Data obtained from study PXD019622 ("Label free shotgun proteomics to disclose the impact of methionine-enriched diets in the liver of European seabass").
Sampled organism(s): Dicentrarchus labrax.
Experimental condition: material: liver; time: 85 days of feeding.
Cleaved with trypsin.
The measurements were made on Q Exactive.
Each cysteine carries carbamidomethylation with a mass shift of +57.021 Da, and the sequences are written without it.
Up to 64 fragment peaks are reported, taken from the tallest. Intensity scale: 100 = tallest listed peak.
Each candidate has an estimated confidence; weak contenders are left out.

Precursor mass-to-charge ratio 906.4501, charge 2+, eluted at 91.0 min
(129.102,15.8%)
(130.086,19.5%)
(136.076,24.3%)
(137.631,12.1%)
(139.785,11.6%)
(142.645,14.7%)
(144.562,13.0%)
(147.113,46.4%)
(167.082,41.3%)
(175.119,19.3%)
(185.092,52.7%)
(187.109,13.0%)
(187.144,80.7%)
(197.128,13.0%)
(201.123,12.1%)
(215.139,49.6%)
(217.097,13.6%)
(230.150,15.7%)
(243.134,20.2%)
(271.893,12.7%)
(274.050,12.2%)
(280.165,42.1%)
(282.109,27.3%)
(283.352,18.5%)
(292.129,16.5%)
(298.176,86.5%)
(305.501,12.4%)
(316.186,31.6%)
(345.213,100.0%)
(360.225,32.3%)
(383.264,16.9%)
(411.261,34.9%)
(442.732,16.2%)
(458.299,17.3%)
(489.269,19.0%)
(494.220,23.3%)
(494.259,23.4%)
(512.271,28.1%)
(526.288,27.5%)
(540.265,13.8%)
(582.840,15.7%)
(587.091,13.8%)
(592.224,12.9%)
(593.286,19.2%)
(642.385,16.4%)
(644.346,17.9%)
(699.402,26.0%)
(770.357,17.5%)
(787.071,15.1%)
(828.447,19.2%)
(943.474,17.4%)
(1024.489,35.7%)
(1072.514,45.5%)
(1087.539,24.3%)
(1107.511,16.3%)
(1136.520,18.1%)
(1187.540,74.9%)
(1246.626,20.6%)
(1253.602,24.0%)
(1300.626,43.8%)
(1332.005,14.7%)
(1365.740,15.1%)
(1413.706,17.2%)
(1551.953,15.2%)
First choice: VDPSLLDEDEGPSLPTK - very strong, 99%
Modifications: none | Precursor mass error: +1.1 ppm | Share of listed intensity explained: 44% | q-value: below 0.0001 | Protein match: Protein RER1 (A0A8C4GJY3) | Location: 113-129
Peak assignments:
129.10,y1-H2O
130.09,y1-NH3
147.11,y1
187.11,a2
230.15,y2-H2O
280.17,internal PSL-H2O
298.18,internal PSL
345.21,y3
411.26,internal PSLL
458.30,y4
494.26,b5-H2O
512.27,b5
526.29,internal PSLLD
642.39,y6
699.40,y7
828.45,y8
943.47,y9
1072.51,y10
1187.54,y11
1300.63,y12
1413.71,y13